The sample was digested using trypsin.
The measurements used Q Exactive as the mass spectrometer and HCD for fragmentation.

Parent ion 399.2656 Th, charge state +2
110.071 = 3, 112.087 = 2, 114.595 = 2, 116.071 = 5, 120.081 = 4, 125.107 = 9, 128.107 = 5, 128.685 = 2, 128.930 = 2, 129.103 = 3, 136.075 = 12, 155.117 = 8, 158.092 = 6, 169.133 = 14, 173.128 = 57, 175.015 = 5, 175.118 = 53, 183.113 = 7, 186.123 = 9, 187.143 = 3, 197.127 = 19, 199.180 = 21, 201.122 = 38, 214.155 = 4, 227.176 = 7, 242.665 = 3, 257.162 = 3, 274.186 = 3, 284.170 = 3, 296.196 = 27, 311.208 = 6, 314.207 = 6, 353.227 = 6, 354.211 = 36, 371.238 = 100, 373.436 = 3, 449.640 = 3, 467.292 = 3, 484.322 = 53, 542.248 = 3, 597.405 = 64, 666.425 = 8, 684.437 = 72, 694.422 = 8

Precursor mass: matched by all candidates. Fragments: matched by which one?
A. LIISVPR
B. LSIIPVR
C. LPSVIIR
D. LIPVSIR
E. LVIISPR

Option: B; peptide: LSIIPVR.

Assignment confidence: secure
Peak labels: 175.12 y1+, 274.19 y2+, 371.24 y3+, 484.32 y4+, 242.67 y4++, 597.41 y5+, 684.44 y6+, 201.12 b2+, 314.21 b3+, 158.09 y1-NH3+, 257.16 y2-NH3+, 353.23 y3-H2O+, 354.21 y3-NH3+, 467.29 y4-NH3+, 666.43 y6-H2O+, 183.11 b2-H2O+, 296.20 b3-H2O+, 173.13 a2+, 169.13 int(PV-CO), 197.13 int(PV), 199.18 int(II-CO), 227.18 int(II), 112.09 R-NH3 immonium